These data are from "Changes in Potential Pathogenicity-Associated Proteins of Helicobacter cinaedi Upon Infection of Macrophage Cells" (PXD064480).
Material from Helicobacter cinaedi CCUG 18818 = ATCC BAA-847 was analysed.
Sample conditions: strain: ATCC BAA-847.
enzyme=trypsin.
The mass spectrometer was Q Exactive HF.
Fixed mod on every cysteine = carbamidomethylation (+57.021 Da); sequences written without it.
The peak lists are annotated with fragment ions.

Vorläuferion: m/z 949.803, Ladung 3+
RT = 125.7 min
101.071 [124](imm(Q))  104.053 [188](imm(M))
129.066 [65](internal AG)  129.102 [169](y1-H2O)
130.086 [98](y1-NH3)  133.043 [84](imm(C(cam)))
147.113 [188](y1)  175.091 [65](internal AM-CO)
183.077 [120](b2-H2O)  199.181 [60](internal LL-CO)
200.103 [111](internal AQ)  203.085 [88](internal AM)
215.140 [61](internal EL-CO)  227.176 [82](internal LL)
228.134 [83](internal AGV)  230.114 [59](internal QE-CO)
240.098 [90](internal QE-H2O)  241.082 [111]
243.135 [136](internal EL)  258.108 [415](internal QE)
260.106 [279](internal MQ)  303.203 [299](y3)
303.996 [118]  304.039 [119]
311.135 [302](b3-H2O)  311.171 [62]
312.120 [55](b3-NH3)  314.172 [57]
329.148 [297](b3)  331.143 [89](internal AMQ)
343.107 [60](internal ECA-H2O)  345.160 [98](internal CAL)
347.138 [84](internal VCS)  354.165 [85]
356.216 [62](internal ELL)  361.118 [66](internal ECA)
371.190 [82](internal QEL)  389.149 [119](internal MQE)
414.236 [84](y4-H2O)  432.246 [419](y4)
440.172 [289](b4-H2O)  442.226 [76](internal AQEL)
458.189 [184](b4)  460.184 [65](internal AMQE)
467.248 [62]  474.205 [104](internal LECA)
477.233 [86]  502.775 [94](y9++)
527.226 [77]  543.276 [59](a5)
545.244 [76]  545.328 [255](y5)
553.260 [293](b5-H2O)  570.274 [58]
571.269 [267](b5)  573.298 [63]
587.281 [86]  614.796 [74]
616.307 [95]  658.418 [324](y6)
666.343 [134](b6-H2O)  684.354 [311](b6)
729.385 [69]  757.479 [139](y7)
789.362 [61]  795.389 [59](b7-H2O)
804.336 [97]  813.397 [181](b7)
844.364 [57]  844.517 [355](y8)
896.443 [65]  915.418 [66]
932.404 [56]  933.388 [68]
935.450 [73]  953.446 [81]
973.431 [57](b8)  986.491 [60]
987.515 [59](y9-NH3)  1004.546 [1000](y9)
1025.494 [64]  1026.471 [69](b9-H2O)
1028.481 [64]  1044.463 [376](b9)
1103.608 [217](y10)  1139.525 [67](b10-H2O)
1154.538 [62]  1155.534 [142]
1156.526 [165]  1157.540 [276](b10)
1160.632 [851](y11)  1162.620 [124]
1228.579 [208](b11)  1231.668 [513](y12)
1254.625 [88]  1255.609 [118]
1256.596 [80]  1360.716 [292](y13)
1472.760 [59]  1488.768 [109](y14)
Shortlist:
1) EAQELLECALAMQEAGVCSVLIEGVK, 98%
PTMs: only the fixed ones
Theoretical neutral mass: 2846.3864 Da
Cleavages seen: 22 of 25
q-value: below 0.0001
Protein match: 3-methyl-2-oxobutanoate hydroxymethyltransferase (panB, A0AAI8QHQ5)
Position in protein: 160-185
Taxon: Helicobacter cinaedi
Neutral mass: 2846.387 Da